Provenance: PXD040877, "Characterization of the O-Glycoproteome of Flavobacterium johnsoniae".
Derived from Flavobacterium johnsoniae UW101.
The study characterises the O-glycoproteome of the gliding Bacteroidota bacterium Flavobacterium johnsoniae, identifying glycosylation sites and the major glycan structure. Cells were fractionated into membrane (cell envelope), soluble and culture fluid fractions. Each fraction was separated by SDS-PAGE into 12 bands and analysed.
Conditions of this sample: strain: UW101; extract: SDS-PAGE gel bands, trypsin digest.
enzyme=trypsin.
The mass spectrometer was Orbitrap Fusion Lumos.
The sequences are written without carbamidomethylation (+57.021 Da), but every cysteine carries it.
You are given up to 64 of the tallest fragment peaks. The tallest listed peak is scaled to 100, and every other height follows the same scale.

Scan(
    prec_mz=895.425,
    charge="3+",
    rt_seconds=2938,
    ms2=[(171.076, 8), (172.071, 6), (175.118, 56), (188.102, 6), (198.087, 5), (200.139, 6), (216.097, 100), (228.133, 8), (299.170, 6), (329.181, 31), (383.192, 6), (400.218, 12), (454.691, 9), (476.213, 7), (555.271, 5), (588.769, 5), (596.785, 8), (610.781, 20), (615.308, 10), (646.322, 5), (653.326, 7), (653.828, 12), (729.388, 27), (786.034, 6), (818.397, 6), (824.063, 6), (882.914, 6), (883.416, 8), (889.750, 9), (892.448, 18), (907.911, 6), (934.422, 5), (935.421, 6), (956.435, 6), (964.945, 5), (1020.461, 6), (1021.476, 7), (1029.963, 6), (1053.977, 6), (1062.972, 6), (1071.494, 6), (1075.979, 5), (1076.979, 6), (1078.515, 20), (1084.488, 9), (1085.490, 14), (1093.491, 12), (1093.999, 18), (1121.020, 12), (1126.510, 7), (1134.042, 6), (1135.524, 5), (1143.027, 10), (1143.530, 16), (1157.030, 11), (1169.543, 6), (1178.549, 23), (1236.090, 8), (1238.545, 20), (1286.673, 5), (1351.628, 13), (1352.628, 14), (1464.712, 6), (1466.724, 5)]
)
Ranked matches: no confident match
Observed mass: 2683.253 Da